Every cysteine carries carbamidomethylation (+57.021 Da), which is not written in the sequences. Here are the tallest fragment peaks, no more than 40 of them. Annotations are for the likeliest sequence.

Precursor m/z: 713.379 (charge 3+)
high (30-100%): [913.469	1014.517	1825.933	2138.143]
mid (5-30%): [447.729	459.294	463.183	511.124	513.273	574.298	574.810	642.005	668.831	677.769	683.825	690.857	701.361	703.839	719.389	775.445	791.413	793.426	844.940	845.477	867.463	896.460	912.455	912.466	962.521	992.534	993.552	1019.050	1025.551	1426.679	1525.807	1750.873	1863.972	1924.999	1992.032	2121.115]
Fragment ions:
mz,ion
459.29,y4
867.46,y8
1014.52,y9
719.39,y13(2+)
642.01,y17(3+)
1019.05,y18(2+)
701.36,b6
912.46,b8
1025.55,b9
513.27,b9(2+)
1750.87,b16
1863.97,b17
1992.03,b18
447.73,b8-18(2+)
Putative IDs:
#1 TIVHYSPNLVFSGIEAIQK plus a sodium ion in place of a proton (+21.982 Da), site not determined, probability 90%
Source protein: Integrin alpha-1 (ITGA1, P56199) | Location: 857-875 | Organism: Homo sapiens | Observed mass: 2137.115 Da

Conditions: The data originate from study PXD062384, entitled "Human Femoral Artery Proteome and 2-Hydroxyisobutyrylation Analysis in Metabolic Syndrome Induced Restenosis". Sample: Homo sapiens. The proteins underwent trypsin digestion. Acquisition was done on timsTOF Pro. These are deconvoluted peaks, so an ion of higher charge, the precursor included, can appear at its 1+ m/z.